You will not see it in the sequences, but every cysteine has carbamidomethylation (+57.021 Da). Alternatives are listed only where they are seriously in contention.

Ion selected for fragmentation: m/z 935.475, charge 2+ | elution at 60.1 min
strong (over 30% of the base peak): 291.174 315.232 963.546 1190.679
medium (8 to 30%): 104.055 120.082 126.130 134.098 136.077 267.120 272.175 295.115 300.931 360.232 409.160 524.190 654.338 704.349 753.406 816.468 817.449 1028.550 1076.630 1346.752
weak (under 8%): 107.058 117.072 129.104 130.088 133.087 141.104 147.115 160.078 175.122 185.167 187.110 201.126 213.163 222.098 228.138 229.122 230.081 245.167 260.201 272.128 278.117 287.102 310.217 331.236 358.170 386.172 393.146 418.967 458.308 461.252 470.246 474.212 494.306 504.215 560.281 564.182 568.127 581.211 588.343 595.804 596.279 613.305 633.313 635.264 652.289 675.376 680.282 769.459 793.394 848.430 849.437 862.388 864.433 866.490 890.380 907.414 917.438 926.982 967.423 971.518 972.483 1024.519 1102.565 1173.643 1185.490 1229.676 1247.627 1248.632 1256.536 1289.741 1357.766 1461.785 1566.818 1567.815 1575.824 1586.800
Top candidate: MYNDGVNLPIVCYALK
Confidence in the match: very strong
Formula: C84H132N20O24S2
Calculated monoisotopic mass: 1868.9165 Da
Bonds covered: 14 of 15
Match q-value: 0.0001
Species: Carnobacterium maltaromaticum
Neutral mass: 1868.935 Da
Assignments: 963.546 y8 | 1190.679 y10 | 267.120 a2 | 654.338 y5 | 1076.630 y9 | 295.115 b2 | 753.406 y6 | 1346.752 y12 | 524.190 b4 | 136.077 Y immonium | 104.055 M immonium | 409.160 b3 | 704.349 internal PIVCYA | 147.115 y1 | 386.172 internal NDGV | 287.102 internal NDG | 393.146 internal YND | 907.414 b8 | 230.081 internal ND | 213.163 internal IV | 1461.785 y13 | 494.306 y4 | 278.117 internal YN | 890.380 b8-NH3 | 185.167 internal IV-CO | 652.289 a6 | 680.282 b6 | 1289.741 y11 | 228.138 internal NL | 129.104 y1-H2O | 1575.824 y14 | 260.201 y2 | 130.088 y1-NH3 | 331.236 y3 | 1173.643 y10-NH3 | 581.211 b5 | 272.128 internal DGV | 633.313 internal PIVCY | 564.182 b5-NH3 | 310.217 internal PIV | 866.490 y7
Another precursor seems to contribute: FREEAPIEFAGISVASMEDFDASQR (3+, m/z 934.79): 175.122 y1 | 461.252 y4 | 967.423 y8 | 1247.627 b11 | 1256.536 y11

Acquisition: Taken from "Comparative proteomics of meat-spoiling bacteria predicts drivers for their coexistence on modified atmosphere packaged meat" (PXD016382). Recorded for this sample: material: bacterial cells; medium: meat simulation medium; time: exponential growth phase. Proteolytic enzyme: trypsin. The fragmentation method was HCD, and the measurements were made on Q Exactive HF-X.